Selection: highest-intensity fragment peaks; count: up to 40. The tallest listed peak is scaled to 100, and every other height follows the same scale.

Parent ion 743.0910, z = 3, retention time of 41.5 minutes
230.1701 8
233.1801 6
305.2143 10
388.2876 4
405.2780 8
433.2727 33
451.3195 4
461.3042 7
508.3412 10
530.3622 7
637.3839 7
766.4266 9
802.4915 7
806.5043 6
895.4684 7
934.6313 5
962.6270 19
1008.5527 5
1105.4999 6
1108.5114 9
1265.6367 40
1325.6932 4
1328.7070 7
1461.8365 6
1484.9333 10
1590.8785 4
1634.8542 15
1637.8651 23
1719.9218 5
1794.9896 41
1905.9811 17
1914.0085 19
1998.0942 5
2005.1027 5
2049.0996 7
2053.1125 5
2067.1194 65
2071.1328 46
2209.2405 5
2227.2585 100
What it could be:
* [+304.2071]-QPK[+304.2071]PC[+57.0215]LEEEGK[+304.2071] 99%
Elemental formula: C79[13C]21H166N18[15N]6O29S; Calculated monoisotopic mass: 2226.2500 Da; Mass error: +0.5 ppm; Share of listed intensity explained: 52%
Interpreted peaks:
230.1701 8 unknown
233.1801 6 unknown
305.2143 10 whole tag
388.2876 4 unknown
405.2780 8 a1
433.2727 33 b1
451.3195 4 y1
461.3042 7 unknown
508.3412 10 y2
530.3622 7 unknown
637.3839 7 y3
766.4266 9 y4
802.4915 7 unknown
806.5043 6 unknown
895.4684 7 y5
934.6313 5 a3
962.6270 19 b3
1008.5527 5 y6
1105.4999 6 unknown
1108.5114 9 unknown
1265.6367 40 y8
1325.6932 4 unknown
1328.7070 7 unknown
1461.8365 6 b7
1484.9333 10 unknown
1590.8785 4 b8
1634.8542 15 unknown
1637.8651 23 unknown
1719.9218 5 b9
1794.9896 41 y10
1905.9811 17 unknown
1914.0085 19 unknown
1998.0942 5 unknown
2005.1027 5 unknown
2049.0996 7 unknown
2053.1125 5 unknown
2067.1194 65 unknown
2071.1328 46 unknown
2209.2405 5 unknown
2227.2585 100 prec

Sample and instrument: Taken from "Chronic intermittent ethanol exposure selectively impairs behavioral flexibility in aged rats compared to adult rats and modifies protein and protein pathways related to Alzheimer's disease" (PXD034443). Sampled organism(s): Rattus norvegicus. Sample details: material: hippocampus; time: aged (70 weeks old at start); tmt mix: ethanol gavage and water gavage rats; fraction: 2. Proteolysis was carried out with trypsin. Note that the instrument was Q Exactive HF.